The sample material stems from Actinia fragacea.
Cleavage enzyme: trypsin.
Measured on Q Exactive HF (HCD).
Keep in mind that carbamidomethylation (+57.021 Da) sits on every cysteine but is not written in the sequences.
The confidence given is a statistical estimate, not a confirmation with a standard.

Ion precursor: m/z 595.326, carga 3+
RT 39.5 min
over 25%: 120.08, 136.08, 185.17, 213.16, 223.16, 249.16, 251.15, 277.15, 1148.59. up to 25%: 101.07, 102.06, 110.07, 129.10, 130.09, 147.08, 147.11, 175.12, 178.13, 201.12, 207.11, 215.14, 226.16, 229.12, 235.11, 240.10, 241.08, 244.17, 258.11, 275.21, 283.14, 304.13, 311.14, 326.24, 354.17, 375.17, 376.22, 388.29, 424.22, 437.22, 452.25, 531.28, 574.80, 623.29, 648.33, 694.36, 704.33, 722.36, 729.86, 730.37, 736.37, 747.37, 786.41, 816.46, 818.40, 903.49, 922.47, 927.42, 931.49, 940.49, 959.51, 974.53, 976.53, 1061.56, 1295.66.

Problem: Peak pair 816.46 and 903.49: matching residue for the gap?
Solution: Between the peaks lies a gap of 87.03, matching serine (S), for which the residue mass is 87.03.

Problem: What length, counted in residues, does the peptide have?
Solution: Residues: 16.

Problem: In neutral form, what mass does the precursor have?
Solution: It is 1782.956 Da, since (m/z − 1.00728) × 3 gives that value.

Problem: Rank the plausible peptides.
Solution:
1. IVLYFSSASGNQEIKK	99%

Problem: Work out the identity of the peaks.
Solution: 147.11 = y1; 275.21 = y2; 388.29 = y3; 816.46 = y7; 903.49 = y8; 452.25 = y8++; 974.53 = y9; 1061.56 = y10; 531.28 = y10++; 1148.59 = y11; 574.80 = y11++; 1295.66 = y12; 648.33 = y12++; 729.86 = y13++; 786.41 = y14++; 213.16 = b2; 326.24 = b3; 129.10 = y1-H2O; 130.09 = y1-NH3; 185.17 = a2; 207.11 = internal FS-CO; 235.11 = internal FS; 240.10 = internal QE-H2O; 249.16 = internal LY-CO; 258.11 = internal QE; 277.15 = internal LY; 283.14 = internal YF-CO; 311.14 = internal YF; 376.22 = internal VLY; 424.22 = internal LYF; 101.07 = imm. Q; 102.06 = imm. E; 120.08 = imm. F; 136.08 = imm. Y; 730.37 = y13++ M+1

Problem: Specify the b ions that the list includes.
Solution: b2 and b3.